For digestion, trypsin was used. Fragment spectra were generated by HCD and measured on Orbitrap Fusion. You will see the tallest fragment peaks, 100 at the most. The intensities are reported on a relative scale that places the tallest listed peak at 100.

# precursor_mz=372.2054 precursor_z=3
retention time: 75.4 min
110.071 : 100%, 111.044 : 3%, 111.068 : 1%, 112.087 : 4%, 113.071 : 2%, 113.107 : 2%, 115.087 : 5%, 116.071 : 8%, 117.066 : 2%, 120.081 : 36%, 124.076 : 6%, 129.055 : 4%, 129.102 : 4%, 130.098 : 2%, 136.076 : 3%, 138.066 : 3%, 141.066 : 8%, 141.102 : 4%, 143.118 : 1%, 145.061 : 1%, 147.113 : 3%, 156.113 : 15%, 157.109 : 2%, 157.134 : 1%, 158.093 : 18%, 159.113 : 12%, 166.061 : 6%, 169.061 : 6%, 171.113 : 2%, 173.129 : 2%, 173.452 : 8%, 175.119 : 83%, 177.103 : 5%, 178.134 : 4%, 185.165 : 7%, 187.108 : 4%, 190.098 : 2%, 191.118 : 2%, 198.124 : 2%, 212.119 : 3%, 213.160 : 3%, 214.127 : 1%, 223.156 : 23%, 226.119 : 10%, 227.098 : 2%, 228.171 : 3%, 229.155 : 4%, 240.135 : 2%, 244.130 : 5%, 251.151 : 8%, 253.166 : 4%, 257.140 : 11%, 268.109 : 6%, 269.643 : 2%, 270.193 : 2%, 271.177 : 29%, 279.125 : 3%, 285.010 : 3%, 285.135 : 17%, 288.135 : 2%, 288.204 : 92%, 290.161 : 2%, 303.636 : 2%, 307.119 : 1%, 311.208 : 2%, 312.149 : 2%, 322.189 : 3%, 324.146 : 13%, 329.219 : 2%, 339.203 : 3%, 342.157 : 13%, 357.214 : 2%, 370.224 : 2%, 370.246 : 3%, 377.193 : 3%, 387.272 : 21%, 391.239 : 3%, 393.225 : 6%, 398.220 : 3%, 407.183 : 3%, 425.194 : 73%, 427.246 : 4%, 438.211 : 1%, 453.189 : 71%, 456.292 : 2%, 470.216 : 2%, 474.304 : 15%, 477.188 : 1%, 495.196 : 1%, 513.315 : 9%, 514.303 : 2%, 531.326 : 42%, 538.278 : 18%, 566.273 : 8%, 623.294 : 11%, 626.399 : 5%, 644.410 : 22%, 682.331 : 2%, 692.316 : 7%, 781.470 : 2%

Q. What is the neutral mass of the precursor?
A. With 1.00728 as the proton mass, (m/z − 1.00728) × 3 = 1113.594 Da.

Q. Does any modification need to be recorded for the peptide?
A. No, none to report.

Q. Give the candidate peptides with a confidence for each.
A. EGFHIGSVLR
Confidence: very high, 99%

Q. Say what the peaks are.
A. 110.071: imm H | 112.087: imm R-NH3 | 117.066: GS-CO internal | 120.081: imm F | 143.118: IG-CO internal | 145.061: GS internal | 157.109: y1-H2O | 158.093: y1-NH3 | 159.113: SV-CO internal | 169.061: b2-H2O | 171.113: IG internal | 175.119: y1 | 185.165: VL-CO internal | 187.108: SV internal | 213.160: VL internal | 223.156: HI-CO internal | 226.119: GSV-H2O internal | 227.098: b4-H2O++ | 244.130: GSV internal | 251.151: HI internal | 257.140: FH-CO internal | 270.193: y2-H2O | 271.177: y2-NH3 | 285.135: FH internal | 288.204: y2 | 312.149: b6-H2O++ | 342.157: GFH internal | 357.214: IGSV internal | 370.246: y3-NH3 | 387.272: y3 | 391.239: y7++ | 398.220: FHI internal | 453.189: b4-H2O | 456.292: y4-H2O | 474.304: y4 | 513.315: y5-H2O | 514.303: y5-NH3 | 531.326: y5 | 566.273: b5-H2O | 623.294: b6-H2O | 626.399: y6-H2O | 644.410: y6 | 781.470: y7

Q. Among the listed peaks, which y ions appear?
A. y1, y2, y3, y4, y5, y6 and y7.

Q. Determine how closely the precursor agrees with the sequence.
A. With a calculated m/z of 372.2050, the error comes to +1.1 ppm.

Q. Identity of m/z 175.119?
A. The peak at m/z 175.119 is y1: the last residue (R), charge 1+.

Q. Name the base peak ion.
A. m/z 110.071: imm H, the immonium ion of histidine.